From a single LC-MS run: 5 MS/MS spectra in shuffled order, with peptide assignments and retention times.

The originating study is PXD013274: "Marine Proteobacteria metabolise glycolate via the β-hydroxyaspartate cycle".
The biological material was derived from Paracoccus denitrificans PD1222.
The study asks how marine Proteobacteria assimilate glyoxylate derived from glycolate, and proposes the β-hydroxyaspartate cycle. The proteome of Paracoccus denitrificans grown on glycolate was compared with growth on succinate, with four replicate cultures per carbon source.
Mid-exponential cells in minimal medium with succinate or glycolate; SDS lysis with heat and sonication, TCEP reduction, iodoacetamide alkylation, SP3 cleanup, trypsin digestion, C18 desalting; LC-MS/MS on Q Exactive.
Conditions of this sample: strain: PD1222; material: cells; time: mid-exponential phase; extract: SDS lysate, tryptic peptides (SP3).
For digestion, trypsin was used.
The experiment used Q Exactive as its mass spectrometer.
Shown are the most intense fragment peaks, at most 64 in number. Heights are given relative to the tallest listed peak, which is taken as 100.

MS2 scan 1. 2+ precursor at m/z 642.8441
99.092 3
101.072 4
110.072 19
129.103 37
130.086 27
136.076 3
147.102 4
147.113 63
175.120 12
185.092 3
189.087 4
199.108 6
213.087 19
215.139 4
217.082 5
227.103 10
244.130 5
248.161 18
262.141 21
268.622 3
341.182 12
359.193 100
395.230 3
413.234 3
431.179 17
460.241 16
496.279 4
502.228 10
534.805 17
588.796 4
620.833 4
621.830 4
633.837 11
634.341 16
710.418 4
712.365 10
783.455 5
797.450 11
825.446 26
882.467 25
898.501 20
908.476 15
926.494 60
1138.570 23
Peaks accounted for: 359.193 [y3]; 147.113 [y1]; 926.494 [b8]; 129.103 [y1-H2O]; 130.086 [y1-NH3]; 825.446 [b7]; 1138.570 [b10]; 262.141 [y2]; 898.501 [a8]; 213.087 [int. PD]; 534.805 [y9++]; 634.341 [precursor-H2O++ isotope]; 460.241 [y4]; 908.476 [b8-H2O]; 341.182 [y3-H2O]; 633.837 [precursor-H2O++]; 797.450 [a7]; 712.365 [b6]; 502.228 [b4]; 199.108 [int. TP]; 244.130 [y2-H2O]; 783.455 [y7]; 217.082 [b2]; 189.087 [a2]; 215.139 [int. LT]; 185.092 [int. PD-CO]
Suggested sequence: SEERPLLTPDK
Reliability: 0.99
Elution time: 24.1 minutes

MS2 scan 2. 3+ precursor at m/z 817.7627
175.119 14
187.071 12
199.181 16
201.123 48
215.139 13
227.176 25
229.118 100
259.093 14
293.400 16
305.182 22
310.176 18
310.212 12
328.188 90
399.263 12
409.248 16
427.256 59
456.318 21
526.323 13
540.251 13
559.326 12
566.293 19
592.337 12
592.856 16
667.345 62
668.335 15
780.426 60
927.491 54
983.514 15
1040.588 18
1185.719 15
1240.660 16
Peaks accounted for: 229.118 [b2]; 328.188 [b3]; 667.345 [y6]; 780.426 [y7]; 427.256 [b4]; 927.491 [y8]; 201.123 [a2]; 305.182 [y3]; 566.293 [y5]; 1040.588 [y9]; 310.176 [b3-H2O]; 1240.660 [y11]; 409.248 [b4-H2O]; 983.514 [b11]; 259.093 [int. EE]; 215.139 [int. LT]; 526.323 [b5]; 399.263 [a4]
Suggested sequence: EVVVVGGGNTAVEEALFLTNFASK
Reliability: 0.99
Elution time: 129.2 minutes

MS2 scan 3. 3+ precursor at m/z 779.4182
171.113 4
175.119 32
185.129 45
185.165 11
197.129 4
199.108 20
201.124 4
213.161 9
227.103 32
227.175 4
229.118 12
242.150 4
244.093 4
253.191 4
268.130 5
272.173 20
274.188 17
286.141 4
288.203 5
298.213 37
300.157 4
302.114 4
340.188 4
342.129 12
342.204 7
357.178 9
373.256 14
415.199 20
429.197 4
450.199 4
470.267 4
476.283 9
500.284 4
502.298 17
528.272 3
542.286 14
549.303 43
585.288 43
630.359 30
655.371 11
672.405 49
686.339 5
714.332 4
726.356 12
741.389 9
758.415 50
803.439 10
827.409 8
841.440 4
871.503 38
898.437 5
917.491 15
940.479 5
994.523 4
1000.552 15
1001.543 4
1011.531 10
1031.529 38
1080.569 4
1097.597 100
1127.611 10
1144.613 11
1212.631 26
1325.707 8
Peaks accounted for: 1097.597 [y9]; 758.415 [y6]; 185.129 [b2]; 549.303 [y9++]; 585.288 [int. PTSALD]; 871.503 [y7]; 298.213 [b3]; 175.119 [y1]; 227.103 [int. EP]; 630.359 [y5]; 1212.631 [y10]; 199.108 [int. PT]; 502.298 [y4]; 274.188 [y2]; 1000.552 [y8]; 373.256 [y3]; 342.129 [int. DEP]; 655.371 [b6]; 1011.531 [b10]; 741.389 [y6-NH3]; 357.178 [int. QEV]; 1325.707 [y11]; 342.204 [int. LLD]; 268.130 [int. PTS-H2O]; 300.157 [int. ALD]; 242.150 [int. LQ]; 841.440 [y15++]; 340.188 [int. PEL]; 227.175 [int. LL]; 171.113 [int. PT-CO]; 286.141 [int. PTS]; 1080.569 [y9-NH3]
Suggested sequence: ALLLDEPTSALDPELQQEVVR
Reliability: 0.99
Probably co-isolated: IDWLNNMPVSLTR/2 at m/z 779.91, with 229.118 [b2]; 415.199 [b3]; 476.283 [y4]; 672.405 [y6]; 917.491 [y8]; 1031.529 [y9]; 1144.613 [y10]
Elution time: 102.0 minutes

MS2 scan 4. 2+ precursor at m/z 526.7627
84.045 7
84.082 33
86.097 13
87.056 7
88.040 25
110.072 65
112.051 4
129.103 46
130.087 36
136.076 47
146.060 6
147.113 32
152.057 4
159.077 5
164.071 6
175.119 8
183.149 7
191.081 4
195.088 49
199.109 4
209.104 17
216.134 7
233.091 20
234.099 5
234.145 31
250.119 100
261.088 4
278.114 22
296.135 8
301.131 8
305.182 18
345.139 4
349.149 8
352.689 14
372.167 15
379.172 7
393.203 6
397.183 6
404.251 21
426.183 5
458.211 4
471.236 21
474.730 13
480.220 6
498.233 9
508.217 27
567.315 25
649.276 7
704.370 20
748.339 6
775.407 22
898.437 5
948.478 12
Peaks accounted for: 250.119 [a2]; 110.072 [H immonium]; 136.076 [Y immonium]; 129.103 [y1-H2O]; 130.087 [y1-NH3]; 84.082 [K-NH3 immonium]; 147.113 [y1]; 234.145 [y2]; 567.315 [y5]; 775.407 [y7]; 278.114 [b2]; 404.251 [y4]; 471.236 [int. AHYV]; 704.370 [y6]; 305.182 [y3]; 209.104 [int. AH]; 372.167 [int. YAH]; 352.689 [y6++]; 349.149 [b3]; 301.131 [int. HY]; 649.276 [b5]; 87.056 [a1]; 216.134 [y2-H2O]; 748.339 [b6]; 159.077 [int. AS]; 261.088 [b2-NH3]
Suggested sequence: NYAHYVASK
Reliability: 0.99
Elution time: 14.7 minutes

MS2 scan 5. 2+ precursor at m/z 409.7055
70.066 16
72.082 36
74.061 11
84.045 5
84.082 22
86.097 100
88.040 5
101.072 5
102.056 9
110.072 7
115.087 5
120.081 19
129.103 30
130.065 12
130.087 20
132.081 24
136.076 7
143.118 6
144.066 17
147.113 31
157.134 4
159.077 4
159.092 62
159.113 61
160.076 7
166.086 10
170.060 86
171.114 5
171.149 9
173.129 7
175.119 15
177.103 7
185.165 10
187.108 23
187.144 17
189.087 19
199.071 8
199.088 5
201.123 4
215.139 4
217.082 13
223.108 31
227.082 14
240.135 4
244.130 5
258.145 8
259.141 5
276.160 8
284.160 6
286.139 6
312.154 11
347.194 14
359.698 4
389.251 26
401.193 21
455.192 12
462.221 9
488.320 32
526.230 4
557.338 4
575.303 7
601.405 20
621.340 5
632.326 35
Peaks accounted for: 86.097 [L/I immonium]; 159.092 [W immonium]; 632.326 [y6]; 147.113 [y1]; 129.103 [y1-H2O]; 84.082 [K-NH3 immonium]; 401.193 [precursor-NH3++]; 130.087 [y1-NH3]; 347.194 [y3]; 102.056 [E immonium]; 462.221 [y4]; 276.160 [y2]; 258.145 [y2-H2O]; 575.303 [y5]; 286.139 [int. GLD]; 88.040 [D immonium]; 84.045 [E-H2O immonium]
Suggested sequence: WGLDAEK
Reliability: 0.99
Elution time: 36.8 minutes